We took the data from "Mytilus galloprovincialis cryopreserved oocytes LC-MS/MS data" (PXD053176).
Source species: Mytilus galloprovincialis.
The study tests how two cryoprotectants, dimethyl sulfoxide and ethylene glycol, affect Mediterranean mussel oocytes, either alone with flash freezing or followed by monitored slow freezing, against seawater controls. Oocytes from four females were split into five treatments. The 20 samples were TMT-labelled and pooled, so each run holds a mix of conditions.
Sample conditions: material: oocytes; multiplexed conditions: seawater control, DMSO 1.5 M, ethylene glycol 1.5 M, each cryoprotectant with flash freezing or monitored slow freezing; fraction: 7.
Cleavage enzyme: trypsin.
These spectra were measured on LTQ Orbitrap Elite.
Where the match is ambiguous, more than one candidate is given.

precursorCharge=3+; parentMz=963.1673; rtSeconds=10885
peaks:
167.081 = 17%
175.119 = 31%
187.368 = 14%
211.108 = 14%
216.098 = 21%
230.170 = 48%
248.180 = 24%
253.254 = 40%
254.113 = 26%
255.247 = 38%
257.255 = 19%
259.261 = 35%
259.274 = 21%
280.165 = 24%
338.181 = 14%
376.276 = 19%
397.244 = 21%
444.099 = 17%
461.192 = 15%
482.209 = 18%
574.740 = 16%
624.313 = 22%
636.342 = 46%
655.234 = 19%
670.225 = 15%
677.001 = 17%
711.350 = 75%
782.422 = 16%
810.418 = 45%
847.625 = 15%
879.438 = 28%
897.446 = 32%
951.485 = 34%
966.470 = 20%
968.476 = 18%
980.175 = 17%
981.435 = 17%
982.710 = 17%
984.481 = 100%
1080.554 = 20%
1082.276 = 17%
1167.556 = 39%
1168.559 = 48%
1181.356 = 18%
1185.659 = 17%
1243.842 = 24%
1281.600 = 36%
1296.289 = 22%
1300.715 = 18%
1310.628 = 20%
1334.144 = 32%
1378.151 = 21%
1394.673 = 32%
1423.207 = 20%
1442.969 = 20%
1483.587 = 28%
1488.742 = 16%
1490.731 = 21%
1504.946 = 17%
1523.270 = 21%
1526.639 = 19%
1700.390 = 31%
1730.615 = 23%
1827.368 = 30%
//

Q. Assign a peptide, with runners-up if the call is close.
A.
1. [TMT6plex]-YSGSSVSSPSLVILNTDLSDIANYR, firm

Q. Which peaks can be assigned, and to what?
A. 175.12 -> y1 | 230.17 -> tag ion | 338.18 -> y2 | 397.24 -> internal PSLV | 624.31 -> b4 | 636.34 -> y5 | 711.35 -> b5 | 782.42 -> a6 | 810.42 -> b6 | 879.44 -> b7-H2O | 897.45 -> b7 | 951.49 -> y8 | 966.47 -> b8-H2O | 984.48 -> b8 | 1080.55 -> y20-NH3 2+ | 1167.56 -> y10 | 1168.56 -> b10 | 1281.60 -> y11 | 1394.67 -> y12 | 1490.73 -> y13-NH3